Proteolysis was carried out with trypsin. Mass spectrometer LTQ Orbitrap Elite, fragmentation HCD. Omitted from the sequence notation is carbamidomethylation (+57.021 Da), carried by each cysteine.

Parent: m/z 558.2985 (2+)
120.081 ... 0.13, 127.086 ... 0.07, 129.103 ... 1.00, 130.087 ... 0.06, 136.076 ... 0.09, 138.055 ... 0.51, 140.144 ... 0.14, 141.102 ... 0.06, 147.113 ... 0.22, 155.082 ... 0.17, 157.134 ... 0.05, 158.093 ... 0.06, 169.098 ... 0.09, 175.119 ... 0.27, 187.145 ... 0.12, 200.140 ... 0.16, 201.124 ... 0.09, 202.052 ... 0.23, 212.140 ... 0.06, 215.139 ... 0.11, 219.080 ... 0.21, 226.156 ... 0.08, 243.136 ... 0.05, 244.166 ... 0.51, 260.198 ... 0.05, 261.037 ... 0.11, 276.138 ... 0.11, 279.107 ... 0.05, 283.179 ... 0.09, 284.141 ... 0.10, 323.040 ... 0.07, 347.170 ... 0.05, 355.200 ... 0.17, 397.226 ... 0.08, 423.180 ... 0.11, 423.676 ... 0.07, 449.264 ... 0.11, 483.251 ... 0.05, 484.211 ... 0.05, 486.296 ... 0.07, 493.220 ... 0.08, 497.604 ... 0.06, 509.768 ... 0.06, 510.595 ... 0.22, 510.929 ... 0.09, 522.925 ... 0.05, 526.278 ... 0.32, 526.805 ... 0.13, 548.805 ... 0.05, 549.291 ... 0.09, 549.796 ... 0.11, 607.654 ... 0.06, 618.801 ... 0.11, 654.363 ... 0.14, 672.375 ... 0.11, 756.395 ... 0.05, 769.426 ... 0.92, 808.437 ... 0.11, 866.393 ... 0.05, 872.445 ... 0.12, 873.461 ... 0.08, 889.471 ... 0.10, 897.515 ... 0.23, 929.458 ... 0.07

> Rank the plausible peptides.
1) AM(ox)KPWIQ(deam)PK - 98%

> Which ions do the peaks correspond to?
y1 = 147.113 | y2 = 244.166 | y4 = 486.296 | y5 = 672.375 | y6 = 769.426 | y7 = 897.515 | y7 2+ = 449.264 | b2 = 219.080 | b3 = 347.170 | b7 = 872.445 | y1-H2O = 129.103 | y1-NH3 = 130.087 | y2-H2O = 226.156 | y3-H2O = 355.200 | b2-CH4SO = 155.082 | b3-CH4SO = 283.179 | b7-CH4SO = 808.437 | precursor-H2O 2+ = 549.291 | internal PWI = 397.226 | precursor-H2O 2+ isotope = 549.796

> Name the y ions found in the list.
y1, y2, y4, y5, y6 and y7.

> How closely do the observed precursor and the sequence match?
Calculated m/z: 558.2995; error: -1.8 ppm.